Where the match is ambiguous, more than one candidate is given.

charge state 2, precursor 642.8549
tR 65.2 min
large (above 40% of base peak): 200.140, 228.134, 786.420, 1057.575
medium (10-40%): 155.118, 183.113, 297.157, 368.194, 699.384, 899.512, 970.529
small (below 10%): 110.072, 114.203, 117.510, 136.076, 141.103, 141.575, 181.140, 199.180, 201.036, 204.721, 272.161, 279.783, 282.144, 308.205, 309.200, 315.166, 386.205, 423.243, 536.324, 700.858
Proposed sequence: NISAISYINQR[Label:13C(6)] - 99%
PTMs: a heavy SILAC label on R11; Elemental formula: C49[13C]6H91N17O18; Bond coverage: 9 of 10; From protein: RNA polymerase-associated protein RTF1 homolog (RTF1, Q92541); Species: Homo sapiens; Precursor neutral mass: 1283.695 Da; Residues whose order the peaks leave open: N1-I2
Interpreted peaks: {"181.140": "y1", "309.200": "y2", "423.243": "y3", "536.324": "y4", "699.384": "y5", "786.420": "y6", "899.512": "y7", "970.529": "y8", "1057.575": "y9", "228.134": "b2", "315.166": "b3", "386.205": "b4", "297.157": "b3-H2O", "368.194": "b4-H2O", "200.140": "a2", "272.161": "internal ISA", "136.076": "imm. Y"}

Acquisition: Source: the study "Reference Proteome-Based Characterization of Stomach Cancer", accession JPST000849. Sample: Homo sapiens. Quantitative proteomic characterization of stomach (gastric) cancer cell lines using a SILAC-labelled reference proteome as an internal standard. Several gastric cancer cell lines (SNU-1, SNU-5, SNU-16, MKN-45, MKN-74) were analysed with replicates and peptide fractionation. Experimental condition: strain: SNU-1; material: cells; health: stomach cancer; fraction: fraction 7. Proteins were digested with trypsin. Fragmentation: HCD; instrument: Q Exactive.